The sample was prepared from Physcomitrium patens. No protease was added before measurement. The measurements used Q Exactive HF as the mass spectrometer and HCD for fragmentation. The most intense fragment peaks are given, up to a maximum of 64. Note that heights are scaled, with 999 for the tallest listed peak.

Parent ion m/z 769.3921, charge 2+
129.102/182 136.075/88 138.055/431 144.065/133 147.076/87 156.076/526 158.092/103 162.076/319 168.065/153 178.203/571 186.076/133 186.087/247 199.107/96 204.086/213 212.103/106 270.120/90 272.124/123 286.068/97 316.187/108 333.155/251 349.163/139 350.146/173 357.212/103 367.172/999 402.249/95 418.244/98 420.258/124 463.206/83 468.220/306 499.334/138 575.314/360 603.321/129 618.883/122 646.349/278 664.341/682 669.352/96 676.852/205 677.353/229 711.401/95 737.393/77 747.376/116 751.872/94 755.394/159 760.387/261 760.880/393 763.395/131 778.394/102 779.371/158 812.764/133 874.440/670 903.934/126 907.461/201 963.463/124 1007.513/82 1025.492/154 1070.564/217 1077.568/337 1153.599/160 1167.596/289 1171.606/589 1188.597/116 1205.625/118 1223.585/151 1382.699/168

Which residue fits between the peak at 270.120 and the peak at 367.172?
Observed 97.052, residue mass 97.053, matched to proline (P).

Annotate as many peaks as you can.
156.076 -> y(1), 158.092 -> a(2), 186.087 -> b(2), 199.107 -> internal TP, 212.103 -> internal PN, 270.120 -> y(2), 333.155 -> b(3), 349.163 -> y(3)-H2O, 350.146 -> y(3)-NH3, 357.212 -> internal LKD, 367.172 -> y(3), 468.220 -> y(4), 603.321 -> y(11)++, 664.341 -> y(6), 676.852 -> y(12)++, 677.353 -> y(12)++ 13C, 760.387 -> precursor-H2O++, 760.880 -> precursor-NH3++, 779.371 -> y(7), 874.440 -> b(8), 907.461 -> y(8), 1070.564 -> b(10), 1077.568 -> y(10), 1153.599 -> b(11)-H2O, 1171.606 -> b(11), 1188.597 -> y(11)-NH3, 1205.625 -> y(11), 1382.699 -> b(13)

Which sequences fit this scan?
NAFQGLKDPVTPNH - 0.99

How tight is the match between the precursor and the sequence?
The deviation from the calculated m/z of 769.3915 is +0.8 ppm.

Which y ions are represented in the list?
y1, y2, y3, y4, y6, y7, y8, y10, y11 and y12.

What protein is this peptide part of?
Uncharacterized protein (LOC112289949, A9SU24), residues 195 to 208.